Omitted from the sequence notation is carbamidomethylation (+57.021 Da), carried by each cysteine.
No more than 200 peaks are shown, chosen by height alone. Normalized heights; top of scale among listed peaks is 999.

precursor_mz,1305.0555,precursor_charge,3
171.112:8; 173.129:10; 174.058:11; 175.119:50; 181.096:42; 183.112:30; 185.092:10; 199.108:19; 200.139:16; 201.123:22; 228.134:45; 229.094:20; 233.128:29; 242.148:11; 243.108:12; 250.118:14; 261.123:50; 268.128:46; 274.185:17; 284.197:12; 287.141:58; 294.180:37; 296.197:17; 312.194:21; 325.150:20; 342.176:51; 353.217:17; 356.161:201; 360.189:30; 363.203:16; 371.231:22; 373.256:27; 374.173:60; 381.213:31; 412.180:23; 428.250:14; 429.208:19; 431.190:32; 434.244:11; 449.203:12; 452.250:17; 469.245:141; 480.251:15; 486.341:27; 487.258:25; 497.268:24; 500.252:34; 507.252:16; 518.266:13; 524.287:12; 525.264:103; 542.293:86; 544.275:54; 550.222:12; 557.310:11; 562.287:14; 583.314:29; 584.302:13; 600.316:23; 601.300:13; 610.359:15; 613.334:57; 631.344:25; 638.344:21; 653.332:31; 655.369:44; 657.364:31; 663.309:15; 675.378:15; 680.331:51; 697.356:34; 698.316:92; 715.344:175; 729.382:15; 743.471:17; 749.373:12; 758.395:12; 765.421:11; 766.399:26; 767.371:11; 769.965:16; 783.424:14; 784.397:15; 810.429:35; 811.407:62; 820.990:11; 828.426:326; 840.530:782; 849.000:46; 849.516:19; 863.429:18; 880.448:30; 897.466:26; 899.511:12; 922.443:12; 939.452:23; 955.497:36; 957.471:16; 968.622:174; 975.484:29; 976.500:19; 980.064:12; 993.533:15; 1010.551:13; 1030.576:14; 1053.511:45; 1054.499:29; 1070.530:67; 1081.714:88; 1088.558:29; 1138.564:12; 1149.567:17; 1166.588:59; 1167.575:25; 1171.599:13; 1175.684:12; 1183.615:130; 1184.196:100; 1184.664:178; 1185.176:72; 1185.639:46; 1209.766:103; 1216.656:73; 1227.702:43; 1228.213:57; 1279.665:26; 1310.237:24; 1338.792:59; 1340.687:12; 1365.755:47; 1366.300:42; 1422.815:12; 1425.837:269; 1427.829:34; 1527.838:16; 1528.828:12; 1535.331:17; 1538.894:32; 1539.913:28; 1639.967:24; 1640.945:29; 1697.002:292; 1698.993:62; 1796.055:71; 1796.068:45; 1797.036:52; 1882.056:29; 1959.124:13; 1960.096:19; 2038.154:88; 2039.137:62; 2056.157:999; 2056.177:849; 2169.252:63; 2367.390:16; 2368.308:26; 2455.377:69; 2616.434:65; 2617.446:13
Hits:
  (ac)-MLSLNNLQNIIYSPTIPYVGTISEQLKPGSLIVVR (99%)
Mods: acetylation on the N-terminus
Formula: C178H294N44O52S
Calculated monoisotopic mass: 3912.1434 Da
Precursor error: +0.3 ppm
Share of listed intensity explained: 59%
Bonds covered: 29 of 34
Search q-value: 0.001
From protein: Galectin (Lgals8, G3HWD9)
Protein positions: 1-35
Taxon: Cricetulus griseus
Measured neutral mass: 3912.145 Da
Order not fixed by the main ion series: Q8-N9, I11-Y12, P14-T15, G29-L31
Fragment ions:
175.119 y1
274.185 y2
373.256 y3
486.341 y4
743.471 y7
840.530 y8
968.622 y9
1081.714 y10
1209.766 y11
1338.792 y12
1425.837 y13
769.965 y14^2
1639.967 y15
1697.002 y16
849.000 y16^2
1796.068 y17
1959.124 y18
980.064 y18^2
2056.177 y19
2169.252 y20
2367.390 y22
1184.196 y22^2
1227.702 y23^2
174.058 b1
287.141 b2
374.173 b3
487.258 b4
601.300 b5
715.344 b6
828.426 b7
1070.530 b9
1183.615 b10
2038.154 y19-H2O
1175.684 y22-NH3^2
356.161 b3-H2O
469.245 b4-H2O
698.316 b6-NH3
811.407 b7-NH3
939.452 b8-NH3
1053.511 b9-NH3
1166.588 b10-NH3
1279.665 b11-NH3
171.112 PT-CO internal
173.129 LS-CO internal
181.096 PT-H2O internal
183.112 LS-H2O internal
185.092 SP internal
199.108 PT internal
200.139 LN-CO internal
201.123 LS internal
228.134 LN internal
229.094 NN internal
233.128 PY-CO internal
242.148 LQ internal
243.108 QN internal
261.123 PY internal
294.180 PTI-H2O internal
312.194 PTI internal
342.176 LNN internal
360.189 PYV internal
371.231 VGTI internal
428.250 LSLN internal
429.208 SLNN internal
449.203 YSPT internal
631.344 PYVGTI internal
1228.213 y23^2 iso1

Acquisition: The sample originates from Cricetulus griseus. Experimental condition: strain: CHO cells; material: cells; extract: membrane fraction. Proteins were subjected to digestion with trypsin. What were the spectra measured on? Q Exactive HF. Note that fragments of known charge are reported as if singly charged.